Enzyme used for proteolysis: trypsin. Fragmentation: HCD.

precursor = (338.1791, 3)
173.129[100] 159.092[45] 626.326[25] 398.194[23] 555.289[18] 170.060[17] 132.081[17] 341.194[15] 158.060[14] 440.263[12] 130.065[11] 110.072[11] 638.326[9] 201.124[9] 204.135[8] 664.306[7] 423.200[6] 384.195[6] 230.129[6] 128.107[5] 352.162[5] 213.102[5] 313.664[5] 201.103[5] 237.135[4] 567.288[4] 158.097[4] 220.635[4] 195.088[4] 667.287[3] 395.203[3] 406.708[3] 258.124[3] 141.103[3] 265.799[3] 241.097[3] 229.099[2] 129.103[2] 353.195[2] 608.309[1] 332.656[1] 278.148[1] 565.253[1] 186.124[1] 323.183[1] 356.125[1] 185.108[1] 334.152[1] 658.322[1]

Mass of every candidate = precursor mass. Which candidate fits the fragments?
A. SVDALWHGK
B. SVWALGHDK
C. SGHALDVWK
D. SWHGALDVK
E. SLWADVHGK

E; SLWADVHGK.

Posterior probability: 99%
Fragment matches: 173.129 -> a2, 159.092 -> imm. W, 626.326 -> y6, 398.194 -> y7-NH3²⁺, 555.289 -> y5, 341.194 -> y3, 440.263 -> y4, 110.072 -> imm. H, 201.124 -> b2, 204.135 -> y2, 423.200 -> int ADVH, 230.129 -> int WA-CO, 352.162 -> int DVH, 313.664 -> y6²⁺, 237.135 -> int VH, 220.635 -> y4²⁺, 195.088 -> int HG, 406.708 -> y7²⁺, 258.124 -> int WA, 129.103 -> y1-H2O, 278.148 -> y5²⁺, 186.124 -> y2-H2O, 323.183 -> y3-H2O